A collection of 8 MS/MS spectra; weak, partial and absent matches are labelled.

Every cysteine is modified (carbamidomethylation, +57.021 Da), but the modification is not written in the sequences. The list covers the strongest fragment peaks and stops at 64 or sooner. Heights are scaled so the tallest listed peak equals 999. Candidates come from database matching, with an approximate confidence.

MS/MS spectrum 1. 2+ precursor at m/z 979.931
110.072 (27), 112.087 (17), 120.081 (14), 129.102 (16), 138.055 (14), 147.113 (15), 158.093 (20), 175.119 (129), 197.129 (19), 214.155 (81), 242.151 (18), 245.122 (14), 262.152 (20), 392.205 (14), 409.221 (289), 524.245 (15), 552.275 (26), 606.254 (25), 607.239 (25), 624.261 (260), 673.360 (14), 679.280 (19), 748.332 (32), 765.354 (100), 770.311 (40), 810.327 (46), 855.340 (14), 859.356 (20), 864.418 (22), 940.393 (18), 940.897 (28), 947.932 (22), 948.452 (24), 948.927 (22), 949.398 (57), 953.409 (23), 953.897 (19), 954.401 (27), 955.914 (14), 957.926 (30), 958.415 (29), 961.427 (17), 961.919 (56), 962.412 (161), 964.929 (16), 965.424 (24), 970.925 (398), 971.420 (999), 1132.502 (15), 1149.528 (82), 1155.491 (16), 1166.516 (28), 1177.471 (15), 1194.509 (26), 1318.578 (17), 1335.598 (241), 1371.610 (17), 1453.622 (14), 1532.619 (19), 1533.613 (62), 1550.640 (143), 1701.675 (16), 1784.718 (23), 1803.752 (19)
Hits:
1. QISGTDGEGNNVPSGDFSR + a sodium ion in place of a proton (+21.982 Da) (site open) (strong)
Peak annotations: 112.09 -> imm R-NH3, 120.08 -> imm F, 158.09 -> y1-NH3, 175.12 -> y1, 197.13 -> int. VP, 214.16 -> a2, 242.15 -> b2, 245.12 -> y2-NH3, 262.15 -> y2, 409.22 -> y3, 524.25 -> y4, 606.25 -> b6-H2O, 607.24 -> b6-NH3, 624.26 -> b6, 748.33 -> y7-NH3, 765.35 -> y7, 810.33 -> b8, 859.36 -> y17++, 864.42 -> y8, 970.93 -> p-H2O++, 971.42 -> p-NH3++, 1132.50 -> y11-NH3, 1149.53 -> y11, 1166.52 -> a12, 1177.47 -> b12-NH3, 1194.51 -> b12, 1318.58 -> y13-NH3, 1335.60 -> y13, 1532.62 -> b16-H2O, 1533.61 -> b16-NH3, 1550.64 -> b16

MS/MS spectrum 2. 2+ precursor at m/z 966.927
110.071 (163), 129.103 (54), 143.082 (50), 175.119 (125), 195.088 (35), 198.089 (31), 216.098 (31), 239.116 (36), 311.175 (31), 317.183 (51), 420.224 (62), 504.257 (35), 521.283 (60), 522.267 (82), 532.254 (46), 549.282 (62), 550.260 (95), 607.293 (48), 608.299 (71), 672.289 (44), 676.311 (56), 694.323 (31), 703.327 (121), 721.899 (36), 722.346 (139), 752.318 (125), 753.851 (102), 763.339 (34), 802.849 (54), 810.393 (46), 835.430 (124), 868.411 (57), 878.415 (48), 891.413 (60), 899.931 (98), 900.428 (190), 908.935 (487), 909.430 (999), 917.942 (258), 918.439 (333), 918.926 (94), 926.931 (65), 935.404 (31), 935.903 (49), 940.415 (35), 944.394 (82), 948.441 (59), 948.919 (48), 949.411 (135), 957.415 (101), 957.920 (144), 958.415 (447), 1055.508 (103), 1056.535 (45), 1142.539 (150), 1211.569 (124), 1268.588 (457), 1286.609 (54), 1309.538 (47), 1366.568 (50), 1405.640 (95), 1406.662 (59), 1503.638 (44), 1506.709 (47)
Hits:
1. QSLTHGS(ph)SGYINSTGSTR (moderate)
2. QSLTHGSS(ph)GYINSTGSTR (very weak)
The fragments leave the site open.
Peak annotations (best match): 110.07 -> imm H, 175.12 -> y1, 195.09 -> int. HG, 198.09 -> b2-H2O, 216.10 -> b2, 239.12 -> int. TH, 311.18 -> b3-H2O, 420.22 -> y4, 549.28 -> b5-H2O, 550.26 -> b5-NH3, 607.29 -> b6-NH3, 608.30 -> y6, 703.33 -> y14-H3PO4++, 722.35 -> y7, 752.32 -> y14++, 753.85 -> y15-H3PO4++, 802.85 -> y15++, 810.39 -> y16-H3PO4++, 835.43 -> y8, 917.94 -> p-H3PO4++, 918.44 -> p-H3PO4++ 13C, 957.92 -> p-H2O++, 958.42 -> p-NH3++, 1055.51 -> y10, 1142.54 -> y11, 1211.57 -> y12-H3PO4, 1268.59 -> y13-H3PO4, 1309.54 -> y12, 1366.57 -> y13, 1405.64 -> y14-H3PO4, 1503.64 -> y14, 1506.71 -> y15-H3PO4

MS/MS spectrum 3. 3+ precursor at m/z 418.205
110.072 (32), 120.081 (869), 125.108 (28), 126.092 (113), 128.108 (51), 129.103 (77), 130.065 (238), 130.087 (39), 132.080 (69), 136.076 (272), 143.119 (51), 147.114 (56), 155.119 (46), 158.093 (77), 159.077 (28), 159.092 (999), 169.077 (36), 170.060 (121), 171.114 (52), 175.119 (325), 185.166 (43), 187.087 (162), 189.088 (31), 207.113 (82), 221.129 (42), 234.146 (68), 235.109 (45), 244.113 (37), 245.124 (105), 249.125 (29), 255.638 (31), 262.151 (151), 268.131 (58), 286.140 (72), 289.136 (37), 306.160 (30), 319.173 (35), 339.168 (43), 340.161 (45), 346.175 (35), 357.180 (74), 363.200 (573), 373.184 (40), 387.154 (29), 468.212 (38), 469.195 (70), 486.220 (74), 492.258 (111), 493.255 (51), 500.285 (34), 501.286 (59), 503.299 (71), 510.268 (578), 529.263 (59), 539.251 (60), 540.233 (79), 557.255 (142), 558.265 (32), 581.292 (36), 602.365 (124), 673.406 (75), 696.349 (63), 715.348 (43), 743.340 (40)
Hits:
1. (ac)-KDAEAWFTSR (strong)
Peak annotations: 120.08 -> imm F, 143.12 -> a1, 158.09 -> y1-NH3, 159.09 -> imm W, 171.11 -> b1, 175.12 -> y1, 189.09 -> int. TS, 221.13 -> int. FT-CO, 245.12 -> y2-NH3, 249.13 -> int. FT, 255.64 -> y4++, 262.15 -> y2, 268.13 -> b2-H2O, 286.14 -> b2, 339.17 -> b3-H2O, 340.16 -> y5-NH3++, 346.18 -> y3-NH3, 357.18 -> b3, 363.20 -> y3, 387.15 -> int. DAEA, 468.21 -> b4-H2O, 469.20 -> b4-NH3, 486.22 -> b4, 492.26 -> y4-H2O, 510.27 -> y4, 529.26 -> a5, 539.25 -> b5-H2O, 540.23 -> b5-NH3, 557.26 -> b5, 696.35 -> y5, 715.35 -> a6, 743.34 -> b6

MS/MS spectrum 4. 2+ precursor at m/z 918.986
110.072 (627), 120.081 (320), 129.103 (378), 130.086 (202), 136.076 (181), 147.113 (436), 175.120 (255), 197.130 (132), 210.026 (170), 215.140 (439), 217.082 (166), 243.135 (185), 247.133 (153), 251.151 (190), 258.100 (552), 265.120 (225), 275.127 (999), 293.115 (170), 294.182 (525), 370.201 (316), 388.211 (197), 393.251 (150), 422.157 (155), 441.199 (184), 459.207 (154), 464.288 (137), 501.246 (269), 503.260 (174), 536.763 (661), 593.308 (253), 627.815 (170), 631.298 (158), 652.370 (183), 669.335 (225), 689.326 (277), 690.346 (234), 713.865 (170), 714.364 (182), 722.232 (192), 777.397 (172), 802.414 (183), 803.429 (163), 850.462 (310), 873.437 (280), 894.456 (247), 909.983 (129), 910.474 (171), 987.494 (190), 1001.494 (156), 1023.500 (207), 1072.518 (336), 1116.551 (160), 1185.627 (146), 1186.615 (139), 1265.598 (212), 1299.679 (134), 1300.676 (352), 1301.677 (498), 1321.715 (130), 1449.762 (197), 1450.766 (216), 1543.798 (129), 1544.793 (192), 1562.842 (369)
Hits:
1. (ac)-SSFVAPLEKSYGTRPR (very weak)
2. FCALEKLTALEEREK (very weak)
The fragments do not clearly separate these candidates.
Peak annotations (best match): 120.08 -> imm F, 136.08 -> imm Y, 175.12 -> y1, 217.08 -> b2, 631.30 -> b6, 652.37 -> y11++, 873.44 -> b8, 909.98 -> p-H2O++, 910.47 -> p-NH3++

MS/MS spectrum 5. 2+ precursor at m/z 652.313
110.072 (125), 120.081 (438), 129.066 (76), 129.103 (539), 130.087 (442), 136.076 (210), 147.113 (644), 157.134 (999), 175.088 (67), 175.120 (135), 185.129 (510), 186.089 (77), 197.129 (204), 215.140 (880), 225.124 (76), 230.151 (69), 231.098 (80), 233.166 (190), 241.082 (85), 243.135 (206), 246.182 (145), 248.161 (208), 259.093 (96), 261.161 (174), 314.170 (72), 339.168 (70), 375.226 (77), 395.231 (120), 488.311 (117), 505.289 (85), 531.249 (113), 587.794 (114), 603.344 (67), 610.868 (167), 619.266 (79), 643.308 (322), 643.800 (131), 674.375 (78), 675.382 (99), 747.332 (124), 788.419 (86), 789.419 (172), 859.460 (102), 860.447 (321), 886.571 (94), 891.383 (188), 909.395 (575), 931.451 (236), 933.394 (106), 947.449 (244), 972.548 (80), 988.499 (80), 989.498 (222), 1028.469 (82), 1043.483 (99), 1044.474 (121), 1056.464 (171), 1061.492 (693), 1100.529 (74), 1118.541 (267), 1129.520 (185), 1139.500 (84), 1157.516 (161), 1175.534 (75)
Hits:
1. EINSLQSDFTK with a sodium ion in place of a proton (+21.982 Da); the site is not settled (strong)
Peak annotations: 120.08 -> imm F, 129.10 -> y1-H2O, 130.09 -> y1-NH3, 147.11 -> y1, 215.14 -> a2, 225.12 -> b2-H2O, 230.15 -> y2-H2O, 243.14 -> b2, 248.16 -> y2, 339.17 -> b3-H2O, 395.23 -> y3, 531.25 -> y9++, 587.79 -> y10++, 619.27 -> y5, 643.31 -> p-H2O++, 643.80 -> p-NH3++, 747.33 -> y6, 891.38 -> b8-H2O, 909.40 -> b8, 947.45 -> y8, 1028.47 -> a9, 1043.48 -> y9-H2O, 1044.47 -> y9-NH3, 1056.46 -> b9, 1061.49 -> y9, 1129.52 -> a10, 1139.50 -> b10-H2O, 1157.52 -> b10

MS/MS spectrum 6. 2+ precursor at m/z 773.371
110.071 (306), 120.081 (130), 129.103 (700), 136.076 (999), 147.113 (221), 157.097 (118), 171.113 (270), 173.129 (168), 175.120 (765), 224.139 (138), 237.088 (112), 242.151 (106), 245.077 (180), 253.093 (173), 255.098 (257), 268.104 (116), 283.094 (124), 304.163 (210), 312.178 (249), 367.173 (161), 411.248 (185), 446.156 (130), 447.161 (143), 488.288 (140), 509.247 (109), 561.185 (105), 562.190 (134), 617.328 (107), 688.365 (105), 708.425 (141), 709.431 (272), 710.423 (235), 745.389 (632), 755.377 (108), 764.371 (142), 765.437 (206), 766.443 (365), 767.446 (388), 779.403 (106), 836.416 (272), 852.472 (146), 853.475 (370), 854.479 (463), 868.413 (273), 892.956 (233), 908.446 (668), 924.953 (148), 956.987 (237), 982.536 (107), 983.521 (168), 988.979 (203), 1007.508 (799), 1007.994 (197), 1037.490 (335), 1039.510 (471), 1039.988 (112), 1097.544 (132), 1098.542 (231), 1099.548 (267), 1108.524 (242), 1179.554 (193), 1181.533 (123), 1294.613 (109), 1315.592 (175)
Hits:
1. VGGH(ox)AAEYGAEALER (moderate)
Peak annotations: 110.07 -> imm H, 129.10 -> a2, 136.08 -> imm Y, 157.10 -> b2, 175.12 -> y1, 268.10 -> int. GGH(ox), 304.16 -> y2, 367.17 -> b4, 488.29 -> y4, 509.25 -> b6, 617.33 -> y5, 688.37 -> y6, 745.39 -> y7, 764.37 -> p-H2O++, 908.45 -> y8, 1037.49 -> y9, 1108.52 -> y10, 1179.55 -> y11, 1315.59 -> y12-NH3

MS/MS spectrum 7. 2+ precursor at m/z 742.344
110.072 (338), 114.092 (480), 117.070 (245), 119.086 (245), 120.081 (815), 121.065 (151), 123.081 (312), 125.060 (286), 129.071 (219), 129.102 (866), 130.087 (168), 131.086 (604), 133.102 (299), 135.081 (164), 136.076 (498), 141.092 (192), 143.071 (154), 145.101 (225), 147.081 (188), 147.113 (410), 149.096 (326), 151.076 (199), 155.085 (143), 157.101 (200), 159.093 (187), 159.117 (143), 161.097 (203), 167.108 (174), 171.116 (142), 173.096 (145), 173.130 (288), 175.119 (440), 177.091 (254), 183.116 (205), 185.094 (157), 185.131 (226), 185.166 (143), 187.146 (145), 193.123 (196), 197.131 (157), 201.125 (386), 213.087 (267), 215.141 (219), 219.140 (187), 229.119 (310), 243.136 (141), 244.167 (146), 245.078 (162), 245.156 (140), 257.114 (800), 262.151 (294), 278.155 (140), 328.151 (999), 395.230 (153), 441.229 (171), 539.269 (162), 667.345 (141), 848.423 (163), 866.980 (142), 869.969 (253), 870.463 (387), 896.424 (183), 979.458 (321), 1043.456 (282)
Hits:
1. (ac)-VDALM(ox)DEINFMK (strong)
Peak annotations: 114.09 -> a1, 120.08 -> imm F, 129.10 -> y1-H2O, 130.09 -> y1-NH3, 147.11 -> y1, 229.12 -> a2, 257.11 -> b2, 278.16 -> y2, 328.15 -> b3, 539.27 -> y4, 896.42 -> y7, 979.46 -> y8-CH4SO, 1043.46 -> y8

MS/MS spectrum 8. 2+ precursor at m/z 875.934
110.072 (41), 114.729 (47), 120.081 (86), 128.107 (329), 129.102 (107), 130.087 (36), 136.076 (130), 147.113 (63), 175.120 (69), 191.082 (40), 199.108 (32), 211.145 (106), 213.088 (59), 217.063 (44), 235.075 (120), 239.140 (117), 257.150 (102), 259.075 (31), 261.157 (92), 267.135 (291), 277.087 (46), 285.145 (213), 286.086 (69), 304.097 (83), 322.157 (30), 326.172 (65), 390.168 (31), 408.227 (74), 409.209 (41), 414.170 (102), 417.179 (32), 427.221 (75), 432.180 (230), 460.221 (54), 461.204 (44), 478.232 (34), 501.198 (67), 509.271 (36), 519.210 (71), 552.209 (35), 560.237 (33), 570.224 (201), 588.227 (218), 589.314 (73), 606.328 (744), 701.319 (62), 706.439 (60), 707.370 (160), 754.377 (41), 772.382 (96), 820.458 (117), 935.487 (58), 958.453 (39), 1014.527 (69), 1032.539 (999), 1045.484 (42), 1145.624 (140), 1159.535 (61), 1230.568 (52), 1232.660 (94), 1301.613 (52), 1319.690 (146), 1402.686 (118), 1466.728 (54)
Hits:
1. (ac)-LEM(ox)SSLPDLTPTFNK (moderate)
Peak annotations: 120.08 -> imm F, 128.11 -> a1, 129.10 -> y1-H2O, 130.09 -> y1-NH3, 147.11 -> y1, 199.11 -> int. TP, 211.15 -> int. LP, 213.09 -> int. PD, 217.06 -> int. M(ox)S-H2O, 235.08 -> int. M(ox)S, 257.15 -> a2, 259.08 -> int. EM(ox)-H2O, 261.16 -> y2, 267.14 -> b2-H2O, 277.09 -> int. EM(ox), 285.15 -> b2, 326.17 -> int. LPD, 408.23 -> y3, 414.17 -> b3-H2O, 427.22 -> int. PDLT, 432.18 -> b3, 460.22 -> int. PTFN, 501.20 -> b4-H2O, 509.27 -> y4, 519.21 -> b4, 606.33 -> y5, 701.32 -> b6-H2O, 707.37 -> y6, 820.46 -> y7, 935.49 -> y8, 1014.53 -> y9-H2O, 1032.54 -> y9, 1145.62 -> y10, 1232.66 -> y11, 1319.69 -> y12, 1466.73 -> y13

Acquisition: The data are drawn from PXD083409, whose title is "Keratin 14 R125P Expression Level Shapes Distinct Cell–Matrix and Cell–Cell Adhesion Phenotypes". Sample origin: Homo sapiens. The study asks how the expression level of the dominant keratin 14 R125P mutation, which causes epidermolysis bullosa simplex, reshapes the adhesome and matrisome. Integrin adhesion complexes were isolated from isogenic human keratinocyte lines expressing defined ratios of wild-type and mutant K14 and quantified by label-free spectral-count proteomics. Experimental condition: material: integrin adhesion complexes from keratinocytes; time: 72 h culture; extract: DTBP-crosslinked integrin adhesion complex isolation, in-gel trypsin digestion. Protein digestion was performed with trypsin. The mass spectrometer used for acquisition was Q Exactive HF.